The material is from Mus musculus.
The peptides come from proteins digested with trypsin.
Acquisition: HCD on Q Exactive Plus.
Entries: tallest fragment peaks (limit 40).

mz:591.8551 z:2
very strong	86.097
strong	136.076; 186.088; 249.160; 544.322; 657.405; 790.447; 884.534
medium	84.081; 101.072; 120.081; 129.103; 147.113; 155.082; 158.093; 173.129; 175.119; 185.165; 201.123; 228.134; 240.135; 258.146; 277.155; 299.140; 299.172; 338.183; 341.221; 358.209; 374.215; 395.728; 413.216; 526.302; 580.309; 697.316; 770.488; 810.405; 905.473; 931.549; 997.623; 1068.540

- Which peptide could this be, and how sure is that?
    NAINLLGLAQR	0.99

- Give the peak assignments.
  86.097 = imm(L/I) | 101.072 = imm(Q) | 158.093 = a2 | 175.119 = y1 | 186.088 = b2 | 228.134 = IN internal | 299.172 = b3 | 341.221 = INL internal | 374.215 = y3 | 413.216 = b4 | 526.302 = b5 | 544.322 = y5 | 657.405 = y6 | 770.488 = y7 | 884.534 = y8 | 997.623 = y9

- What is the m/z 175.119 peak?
  The peak at m/z 175.119 belongs to y1, i.e. the last residue (R), charge 1+.

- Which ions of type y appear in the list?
  y1, y3, y5, y6, y7, y8 and y9.

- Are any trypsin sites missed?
  No missed sites.